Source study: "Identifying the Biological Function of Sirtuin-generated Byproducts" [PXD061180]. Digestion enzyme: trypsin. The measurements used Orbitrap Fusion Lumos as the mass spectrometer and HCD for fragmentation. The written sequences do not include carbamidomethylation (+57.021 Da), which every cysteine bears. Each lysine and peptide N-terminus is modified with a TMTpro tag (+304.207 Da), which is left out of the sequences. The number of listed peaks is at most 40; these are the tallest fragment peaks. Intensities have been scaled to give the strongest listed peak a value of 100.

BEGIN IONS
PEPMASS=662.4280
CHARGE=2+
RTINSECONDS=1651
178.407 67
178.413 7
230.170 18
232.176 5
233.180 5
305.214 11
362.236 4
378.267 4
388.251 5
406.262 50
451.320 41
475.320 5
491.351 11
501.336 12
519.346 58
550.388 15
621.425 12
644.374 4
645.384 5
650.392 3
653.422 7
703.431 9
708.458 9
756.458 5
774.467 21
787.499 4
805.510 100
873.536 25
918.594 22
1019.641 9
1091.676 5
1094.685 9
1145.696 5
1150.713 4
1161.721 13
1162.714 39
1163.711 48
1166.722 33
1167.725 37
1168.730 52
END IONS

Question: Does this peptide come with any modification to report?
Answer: No modification to report.

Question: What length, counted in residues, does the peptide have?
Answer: The peptide is 7 residues long.

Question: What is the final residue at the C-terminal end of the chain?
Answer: K = lysine.

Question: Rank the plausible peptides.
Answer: TLPSAVK
Assignment confidence: 99%

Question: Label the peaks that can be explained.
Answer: 305.214 = cleaved tag | 378.267 = a1+ | 406.262 = b1+ | 451.320 = y1+ | 491.351 = a2+ | 501.336 = b2-H2O+ | 519.346 = b2+ | 550.388 = y2+ | 621.425 = y3+ | 653.422 = parent-H2O++ | 703.431 = b4+ | 708.458 = y4+ | 756.458 = b5-H2O+ | 774.467 = b5+ | 787.499 = y5-H2O+ | 805.510 = y5+ | 873.536 = b6+ | 918.594 = y6+

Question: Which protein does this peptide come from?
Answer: Nuclear inhibitor of protein phosphatase 1 (PPP1R8, Q12972), residues 132 to 138.

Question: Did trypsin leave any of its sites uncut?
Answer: No.

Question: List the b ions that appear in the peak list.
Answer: b1, b2, b4, b5 and b6.